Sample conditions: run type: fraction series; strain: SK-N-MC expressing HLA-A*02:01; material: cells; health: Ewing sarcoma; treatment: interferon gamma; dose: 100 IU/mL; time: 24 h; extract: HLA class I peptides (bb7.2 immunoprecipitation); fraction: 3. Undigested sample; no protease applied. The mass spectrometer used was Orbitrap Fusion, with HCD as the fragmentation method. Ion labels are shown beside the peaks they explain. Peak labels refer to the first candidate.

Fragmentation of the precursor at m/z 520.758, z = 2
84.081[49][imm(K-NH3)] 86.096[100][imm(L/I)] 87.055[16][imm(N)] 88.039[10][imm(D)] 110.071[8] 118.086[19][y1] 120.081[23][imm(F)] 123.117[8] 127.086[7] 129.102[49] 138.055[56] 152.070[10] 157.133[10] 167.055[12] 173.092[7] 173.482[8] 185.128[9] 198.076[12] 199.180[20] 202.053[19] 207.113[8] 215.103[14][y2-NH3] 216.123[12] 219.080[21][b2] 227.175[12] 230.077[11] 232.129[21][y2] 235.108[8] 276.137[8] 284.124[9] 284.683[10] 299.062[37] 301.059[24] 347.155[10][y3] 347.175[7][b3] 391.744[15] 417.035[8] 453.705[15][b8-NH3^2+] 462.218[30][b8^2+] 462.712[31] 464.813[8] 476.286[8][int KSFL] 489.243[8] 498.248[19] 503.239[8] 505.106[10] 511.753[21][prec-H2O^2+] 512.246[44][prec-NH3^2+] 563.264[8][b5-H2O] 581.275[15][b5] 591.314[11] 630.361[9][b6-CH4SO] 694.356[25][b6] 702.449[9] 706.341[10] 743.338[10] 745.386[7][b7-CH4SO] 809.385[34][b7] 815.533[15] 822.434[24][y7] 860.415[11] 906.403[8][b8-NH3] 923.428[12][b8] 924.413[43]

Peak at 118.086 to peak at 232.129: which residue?
The two peaks differ by 114.043; this matches asparagine (N), residue mass 114.043.

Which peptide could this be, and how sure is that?
AM[+15.9949]KSFLDNV, 99%

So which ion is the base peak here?
It is imm(L/I) at m/z 86.096: the immonium ion of leucine or isoleucine.

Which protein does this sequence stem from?
Trinucleotide repeat-containing gene 6A protein (TNRC6A, Q8NDV7), residues 1482 to 1490.